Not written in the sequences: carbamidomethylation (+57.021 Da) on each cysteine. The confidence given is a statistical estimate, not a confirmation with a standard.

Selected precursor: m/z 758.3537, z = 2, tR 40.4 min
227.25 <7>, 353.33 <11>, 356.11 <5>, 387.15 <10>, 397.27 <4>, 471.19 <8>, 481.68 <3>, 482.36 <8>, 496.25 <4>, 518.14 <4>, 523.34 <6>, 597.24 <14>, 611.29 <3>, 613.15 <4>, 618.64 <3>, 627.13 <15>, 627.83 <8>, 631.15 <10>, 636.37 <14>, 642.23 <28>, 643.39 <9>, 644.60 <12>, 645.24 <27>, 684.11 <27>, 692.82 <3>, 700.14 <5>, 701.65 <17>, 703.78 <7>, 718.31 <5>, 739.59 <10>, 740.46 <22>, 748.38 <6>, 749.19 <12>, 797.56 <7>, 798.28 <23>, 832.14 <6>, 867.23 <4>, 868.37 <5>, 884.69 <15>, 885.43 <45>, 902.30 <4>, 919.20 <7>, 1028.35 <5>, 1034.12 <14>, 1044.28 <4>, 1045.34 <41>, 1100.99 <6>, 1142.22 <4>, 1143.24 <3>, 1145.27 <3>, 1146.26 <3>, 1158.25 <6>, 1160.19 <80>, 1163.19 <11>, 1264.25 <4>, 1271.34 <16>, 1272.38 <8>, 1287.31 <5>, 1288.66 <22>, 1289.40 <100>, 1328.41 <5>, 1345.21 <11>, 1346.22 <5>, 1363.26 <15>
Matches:
1) IIEDCSNSDETVK[+6.0201] (0.99)
Theoretical neutral mass: 1514.6866 Da
Precursor error: +4.1 ppm
Cleavages seen: 12 of 12
Species: Mus musculus
Measured neutral mass: 1514.693 Da
Order taken from the database: none
Fragment matches: [(227.25, "b2"), (353.33, "y3"), (356.11, "b3"), (471.19, "b4"), (482.36, "y4"), (523.34, "y9++"), (597.24, "y5"), (613.15, "b5-H2O"), (631.15, "b5"), (636.37, "y11-H2O++"), (645.24, "y11++"), (684.11, "y6"), (700.14, "b6-H2O"), (701.65, "y12++"), (718.31, "b6"), (749.19, "precursor-H2O++"), (798.28, "y7"), (832.14, "b7"), (867.23, "y8-H2O"), (868.37, "y8-NH3"), (885.43, "y8"), (902.30, "b8-NH3"), (919.20, "b8"), (1028.35, "y9-NH3"), (1034.12, "b9"), (1045.34, "y9"), (1142.22, "y10-H2O"), (1145.27, "b10-H2O"), (1146.26, "b10-NH3"), (1160.19, "y10"), (1163.19, "b10"), (1264.25, "b11"), (1271.34, "y11-H2O"), (1289.40, "y11"), (1363.26, "b12")]

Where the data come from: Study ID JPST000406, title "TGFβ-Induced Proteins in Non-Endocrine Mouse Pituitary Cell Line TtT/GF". Source organism: Mus musculus. Conditions of this sample: strain: TtT/GF; material: cultured cells; silac mix: vehicle (light) and SB431542 TGFβ receptor I inhibitor (heavy); fraction: fraction 1. For digestion, trypsin was used. MS used: LTQ Orbitrap. MS2 resolution: low (0.5 m/z tolerance).